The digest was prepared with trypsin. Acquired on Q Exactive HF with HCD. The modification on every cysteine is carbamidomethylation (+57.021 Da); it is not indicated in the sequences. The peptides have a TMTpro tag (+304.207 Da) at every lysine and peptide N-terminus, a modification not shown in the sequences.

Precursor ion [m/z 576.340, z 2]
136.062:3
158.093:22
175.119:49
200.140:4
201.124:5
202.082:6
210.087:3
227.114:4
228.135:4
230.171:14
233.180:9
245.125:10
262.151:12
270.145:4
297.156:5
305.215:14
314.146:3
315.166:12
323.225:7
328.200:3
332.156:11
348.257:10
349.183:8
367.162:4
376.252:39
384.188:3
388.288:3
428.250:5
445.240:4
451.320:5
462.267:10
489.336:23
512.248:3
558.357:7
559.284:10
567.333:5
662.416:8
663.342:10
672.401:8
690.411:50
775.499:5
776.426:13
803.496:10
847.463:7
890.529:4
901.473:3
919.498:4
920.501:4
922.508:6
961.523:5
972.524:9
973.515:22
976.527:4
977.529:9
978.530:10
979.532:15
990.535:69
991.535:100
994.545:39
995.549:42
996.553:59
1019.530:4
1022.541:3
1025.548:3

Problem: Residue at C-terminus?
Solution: The residue is arginine (R).

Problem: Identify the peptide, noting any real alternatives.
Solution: {"ALSNLSSR": 0.99}

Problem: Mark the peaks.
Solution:
* 175.119 = y1
* 262.151 = y2
* 349.183 = y3
* 462.267 = y4
* 663.342 = y6
* 776.426 = y7
* 376.252 = b1
* 489.336 = b2
* 690.411 = b4
* 803.496 = b5
* 890.529 = b6
* 158.093 = y1-NH3
* 245.125 = y2-NH3
* 332.156 = y3-NH3
* 445.240 = y4-NH3
* 559.284 = y5-NH3
* 558.357 = b3-H2O
* 672.401 = b4-H2O
* 348.257 = a1
* 662.416 = a4
* 775.499 = a5
* 567.333 = precursor-H2O++
* 297.156 = LSN-H2O internal
* 315.166 = LSN internal
* 428.250 = LSNL internal
* 305.215 = whole tag

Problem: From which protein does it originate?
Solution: Phosphatidate cytidylyltransferase 2 (Cds2, Q99L43), residues 57 to 64.

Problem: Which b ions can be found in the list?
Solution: b1, b2, b4, b5 and b6.

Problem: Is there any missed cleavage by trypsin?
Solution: No site was missed.